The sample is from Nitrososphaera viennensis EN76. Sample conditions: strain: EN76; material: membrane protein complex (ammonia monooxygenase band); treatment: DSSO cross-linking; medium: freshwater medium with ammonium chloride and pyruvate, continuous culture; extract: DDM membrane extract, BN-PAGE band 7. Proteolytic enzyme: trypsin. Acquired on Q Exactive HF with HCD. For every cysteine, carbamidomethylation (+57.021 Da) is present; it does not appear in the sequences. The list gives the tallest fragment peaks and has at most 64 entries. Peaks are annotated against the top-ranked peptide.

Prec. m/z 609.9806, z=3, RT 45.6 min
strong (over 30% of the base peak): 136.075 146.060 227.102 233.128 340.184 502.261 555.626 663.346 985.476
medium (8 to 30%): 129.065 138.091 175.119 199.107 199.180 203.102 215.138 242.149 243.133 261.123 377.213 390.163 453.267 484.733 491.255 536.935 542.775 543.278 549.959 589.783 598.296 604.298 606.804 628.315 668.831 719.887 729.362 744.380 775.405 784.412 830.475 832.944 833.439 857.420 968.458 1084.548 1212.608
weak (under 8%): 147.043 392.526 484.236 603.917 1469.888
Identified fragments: y1 +R at 175.119, y3 +TT at 377.213, y4 +N at 491.255, y5 +H at 628.315, y6 +T at 729.362, y7 +Q at 857.420, y8 +Q at 985.476, y9 +V at 1084.548, y9(2+) at 542.775, y10 +Q at 1212.608, y10(2+) at 606.804, y11(2+) +I at 663.346, y12(2+) +L at 719.887, y13(2+) +E at 784.412, y14(2+) +P at 832.944, y14(3+) at 555.626, b2 +YP at 261.123, b3 +E at 390.163, y8-NH3 at 968.458, y8-H2O(2+) at 484.236, y8-NH3(2+) at 484.733, y10-NH3(2+) at 598.296, y13-H2O(2+) at 775.405, a2 at 233.128, precursor-NH3(3+) at 604.298, int. PE-CO at 199.107, int. TT at 203.102, int. EL-CO at 215.138, int. PE at 227.102, int. IQ at 242.149, int. EL at 243.133, int. PEL at 340.184, int. PELI at 453.267, immonium Y at 136.075, y9(2+) 13C at 543.278, y14(2+) 13C at 833.439
Candidate: YPELIQVQQTHNTTR (almost certain, 99%)
Formula: C79H126N24O26
Monoisotopic mass: 1826.9275 Da
Protein match: Glycosyltransferase 2-like domain-containing protein (NVIE_016690, A0A060HRZ9)
Protein's organism: Nitrososphaera viennensis